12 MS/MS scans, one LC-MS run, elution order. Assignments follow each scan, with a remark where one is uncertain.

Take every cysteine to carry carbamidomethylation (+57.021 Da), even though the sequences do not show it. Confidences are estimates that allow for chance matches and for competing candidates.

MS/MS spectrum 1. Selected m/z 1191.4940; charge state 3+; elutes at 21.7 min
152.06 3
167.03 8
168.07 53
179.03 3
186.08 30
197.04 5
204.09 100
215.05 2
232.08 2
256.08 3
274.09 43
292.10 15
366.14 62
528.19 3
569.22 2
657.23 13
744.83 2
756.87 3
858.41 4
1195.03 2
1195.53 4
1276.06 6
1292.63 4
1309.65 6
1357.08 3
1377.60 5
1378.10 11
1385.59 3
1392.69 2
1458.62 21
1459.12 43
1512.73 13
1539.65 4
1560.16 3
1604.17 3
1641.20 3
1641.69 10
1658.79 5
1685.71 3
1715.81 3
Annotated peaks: -
Putative peptide: none found

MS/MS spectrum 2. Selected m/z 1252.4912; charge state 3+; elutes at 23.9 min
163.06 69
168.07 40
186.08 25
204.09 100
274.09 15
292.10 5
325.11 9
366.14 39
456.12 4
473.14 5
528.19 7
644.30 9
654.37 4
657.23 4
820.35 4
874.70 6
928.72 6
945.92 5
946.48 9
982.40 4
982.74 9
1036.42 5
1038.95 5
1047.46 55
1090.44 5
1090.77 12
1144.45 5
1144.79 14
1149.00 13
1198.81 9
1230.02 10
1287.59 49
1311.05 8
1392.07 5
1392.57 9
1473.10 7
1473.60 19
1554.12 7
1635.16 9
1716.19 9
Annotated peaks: 654.37 y5, 946.48 y7 +YE, 1287.59 y10 +PED, 644.30 y10^2, 473.14 b4-H2O, 168.07 HexNAc-2H2O, 186.08 HexNAc-H2O, 204.09 HexNAc, 366.14 HexHexNAc, 528.19 Hex2HexNAc, 820.35 Y3^3, 945.92 Y0^2, 1047.46 Y1^2, 1149.00 Y2^2, 1230.02 Y3^2, 1311.05 Y4^2, 1392.07 Y5^2, 1392.57 Y5^2+i
Putative peptide: CNDTIPEDYETHQLR, glycosylated (about 1865 Da of glycan, composition uncertain)
P(correct): 90%

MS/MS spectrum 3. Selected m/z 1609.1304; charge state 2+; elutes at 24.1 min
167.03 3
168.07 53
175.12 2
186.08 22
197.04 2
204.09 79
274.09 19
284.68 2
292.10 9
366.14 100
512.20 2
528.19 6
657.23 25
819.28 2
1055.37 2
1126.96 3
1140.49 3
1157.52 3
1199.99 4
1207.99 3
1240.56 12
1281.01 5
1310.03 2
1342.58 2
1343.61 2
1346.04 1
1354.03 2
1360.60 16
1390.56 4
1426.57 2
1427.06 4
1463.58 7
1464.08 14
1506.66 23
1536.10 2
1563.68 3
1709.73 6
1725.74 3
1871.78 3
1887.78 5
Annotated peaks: -
Putative peptide: unidentified

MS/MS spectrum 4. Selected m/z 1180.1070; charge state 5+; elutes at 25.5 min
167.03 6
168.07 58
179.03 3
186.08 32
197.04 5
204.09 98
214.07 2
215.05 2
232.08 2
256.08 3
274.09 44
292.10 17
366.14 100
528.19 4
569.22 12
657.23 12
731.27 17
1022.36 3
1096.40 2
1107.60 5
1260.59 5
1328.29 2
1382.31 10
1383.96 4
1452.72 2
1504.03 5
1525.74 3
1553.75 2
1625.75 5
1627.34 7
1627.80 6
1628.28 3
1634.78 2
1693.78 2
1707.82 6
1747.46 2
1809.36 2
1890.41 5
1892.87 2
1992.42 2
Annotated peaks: -
Putative peptide: none found

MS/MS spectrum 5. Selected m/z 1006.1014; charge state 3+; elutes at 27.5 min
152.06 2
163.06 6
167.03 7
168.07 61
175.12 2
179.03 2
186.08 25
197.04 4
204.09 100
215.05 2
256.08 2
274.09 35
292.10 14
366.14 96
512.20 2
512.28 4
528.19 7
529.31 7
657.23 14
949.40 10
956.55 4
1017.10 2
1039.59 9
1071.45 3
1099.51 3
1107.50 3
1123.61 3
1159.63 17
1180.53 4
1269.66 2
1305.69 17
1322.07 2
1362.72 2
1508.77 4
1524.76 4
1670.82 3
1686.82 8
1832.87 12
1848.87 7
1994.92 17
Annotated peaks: 175.12 y1 +R, 529.31 y5, 512.28 y5-NH3, 168.07 HexNAc-2H2O, 186.08 HexNAc-H2O, 204.09 HexNAc, 274.09 NeuAc-H2O, 292.10 NeuAc, 366.14 HexHexNAc, 512.20 HexHexNAcFuc, 528.19 Hex2HexNAc, 657.23 HexHexNAcNeuAc, 956.55 Y0, 1159.63 Y1, 1305.69 Y1+Fuc, 1362.72 Y2, 1508.77 Y2+Fuc, 1524.76 Y3, 1686.82 Y4, 1848.87 Y5
Putative peptide: N(+2059.73)LTVPGSLR
P(correct): 90%
Precursor error: +0.8 ppm; Residues whose order the peaks leave open: N1-V4, P5-L8

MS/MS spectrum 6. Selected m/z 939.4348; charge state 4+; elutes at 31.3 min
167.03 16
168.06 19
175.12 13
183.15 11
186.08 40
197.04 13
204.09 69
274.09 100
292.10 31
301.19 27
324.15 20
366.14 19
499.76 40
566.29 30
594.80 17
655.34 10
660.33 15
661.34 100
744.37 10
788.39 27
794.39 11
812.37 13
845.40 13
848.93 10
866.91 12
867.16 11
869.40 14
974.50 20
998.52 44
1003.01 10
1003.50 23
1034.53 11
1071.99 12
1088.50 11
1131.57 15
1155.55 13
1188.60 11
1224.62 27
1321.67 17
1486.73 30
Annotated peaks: -
Putative peptide: unknown

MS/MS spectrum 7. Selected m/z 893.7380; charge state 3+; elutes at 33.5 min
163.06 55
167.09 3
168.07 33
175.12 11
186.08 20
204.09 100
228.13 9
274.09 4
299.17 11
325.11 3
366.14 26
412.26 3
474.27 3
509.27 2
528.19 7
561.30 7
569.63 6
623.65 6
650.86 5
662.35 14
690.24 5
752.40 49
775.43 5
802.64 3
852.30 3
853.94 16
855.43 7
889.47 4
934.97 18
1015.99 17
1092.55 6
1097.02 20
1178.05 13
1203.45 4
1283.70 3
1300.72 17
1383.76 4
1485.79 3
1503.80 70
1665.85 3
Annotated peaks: 175.12 y1 +R, 474.27 y4 +ALD, 561.30 y5 +S, 662.35 y6 +T, 775.43 y7 +I, 889.47 y8 +N, 228.13 b2 +LN, 299.17 b3 +A, 412.26 b4 +I, 509.27 b5-NH3, 168.07 HexNAc-2H2O, 186.08 HexNAc-H2O, 204.09 HexNAc, 366.14 HexHexNAc, 528.19 Hex2HexNAc, 569.63 Y2^3, 623.65 Y3^3, 650.86 Y0^2, 752.40 Y1^2, 853.94 Y2^2, 934.97 Y3^2, 1015.99 Y4^2, 1097.02 Y5^2, 1300.72 Y0, 1503.80 Y1
Putative peptide: LNAINITSALDR plus an N-glycan near 1378 Da; its composition is open
P(correct): 90%

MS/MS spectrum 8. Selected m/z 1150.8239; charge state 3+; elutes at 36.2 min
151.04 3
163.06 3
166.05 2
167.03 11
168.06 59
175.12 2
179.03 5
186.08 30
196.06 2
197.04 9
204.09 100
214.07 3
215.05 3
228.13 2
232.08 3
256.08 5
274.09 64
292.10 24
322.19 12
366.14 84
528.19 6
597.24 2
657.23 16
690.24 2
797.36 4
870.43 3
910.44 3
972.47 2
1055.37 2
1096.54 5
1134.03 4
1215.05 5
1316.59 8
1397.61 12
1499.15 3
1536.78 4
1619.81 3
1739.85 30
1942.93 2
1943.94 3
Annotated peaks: 175.12 y1 +R, 322.19 y2 +F, 597.24 y4 +CD, 797.36 y6 +SI, 910.44 y7 +L, 1096.54 y9 +SV, 228.13 b2 +VQ, 168.06 HexNAc-2H2O, 186.08 HexNAc-H2O, 204.09 HexNAc, 274.09 NeuAc-H2O, 292.10 NeuAc, 366.14 HexHexNAc, 528.19 Hex2HexNAc, 657.23 HexHexNAcNeuAc, 870.43 Y1^2, 1134.03 Y4^2, 1215.05 Y5^2, 1536.78 Y0, 1739.85 Y1, 1942.93 Y2, 1943.94 Y2+i
Putative peptide: VQN(+1913.68)VSVLSICDFR
P(correct): 90%
Precursor error: -1.1 ppm; Residues whose order the peaks leave open: V1-Q2, N3-V4, S5-V6, S8-I9, C10-D11

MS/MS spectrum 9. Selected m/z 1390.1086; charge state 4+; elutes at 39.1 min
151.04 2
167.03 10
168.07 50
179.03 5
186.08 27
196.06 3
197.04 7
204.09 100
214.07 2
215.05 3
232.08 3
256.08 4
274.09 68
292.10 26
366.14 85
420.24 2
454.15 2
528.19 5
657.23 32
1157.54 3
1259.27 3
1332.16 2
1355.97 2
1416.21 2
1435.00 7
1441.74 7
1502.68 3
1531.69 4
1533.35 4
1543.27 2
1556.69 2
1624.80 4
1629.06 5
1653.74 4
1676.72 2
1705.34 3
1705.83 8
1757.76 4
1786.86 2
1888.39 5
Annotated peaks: -
Putative peptide: not identified

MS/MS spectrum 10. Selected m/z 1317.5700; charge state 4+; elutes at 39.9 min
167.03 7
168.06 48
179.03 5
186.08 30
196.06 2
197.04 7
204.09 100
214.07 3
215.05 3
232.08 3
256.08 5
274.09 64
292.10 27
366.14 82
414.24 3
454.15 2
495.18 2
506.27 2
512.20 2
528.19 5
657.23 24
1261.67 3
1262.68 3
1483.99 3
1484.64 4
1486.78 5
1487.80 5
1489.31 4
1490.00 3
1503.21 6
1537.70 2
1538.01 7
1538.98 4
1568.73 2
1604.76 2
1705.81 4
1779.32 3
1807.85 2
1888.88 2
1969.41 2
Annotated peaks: -
Putative peptide: no peptide assigned

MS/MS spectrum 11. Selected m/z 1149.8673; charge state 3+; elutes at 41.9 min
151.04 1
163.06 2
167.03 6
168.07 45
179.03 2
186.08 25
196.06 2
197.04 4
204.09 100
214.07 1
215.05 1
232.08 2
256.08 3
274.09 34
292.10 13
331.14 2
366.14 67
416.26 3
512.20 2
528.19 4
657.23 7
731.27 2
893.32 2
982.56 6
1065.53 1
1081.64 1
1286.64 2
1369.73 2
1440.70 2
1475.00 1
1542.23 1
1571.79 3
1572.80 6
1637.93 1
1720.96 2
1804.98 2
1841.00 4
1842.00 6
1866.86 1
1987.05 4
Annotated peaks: 416.26 y3 +QLR, 982.56 y8, 1081.64 y9 +V, 168.07 HexNAc-2H2O, 186.08 HexNAc-H2O, 204.09 HexNAc, 366.14 HexHexNAc, 512.20 HexHexNAcFuc, 528.19 Hex2HexNAc, 1637.93 Y0, 1841.00 Y1, 1987.05 Y1+Fuc, 1842.00 Y1+i
Putative peptide: NLTEVVPQLLDQLR, glycosylated (about 1810 Da of glycan, composition uncertain)
P(correct): 90%

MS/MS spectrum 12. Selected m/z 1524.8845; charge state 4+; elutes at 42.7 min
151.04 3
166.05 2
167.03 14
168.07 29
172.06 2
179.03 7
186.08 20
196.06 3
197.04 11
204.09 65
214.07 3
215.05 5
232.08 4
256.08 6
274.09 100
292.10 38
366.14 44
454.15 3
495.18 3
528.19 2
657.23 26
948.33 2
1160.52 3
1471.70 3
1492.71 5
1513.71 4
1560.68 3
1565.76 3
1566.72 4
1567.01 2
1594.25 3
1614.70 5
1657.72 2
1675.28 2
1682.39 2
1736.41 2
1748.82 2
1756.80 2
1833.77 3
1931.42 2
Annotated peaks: -
Putative peptide: no reliable match

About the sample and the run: Proteins were subjected to digestion with trypsin. Peptide fragmentation: HCD.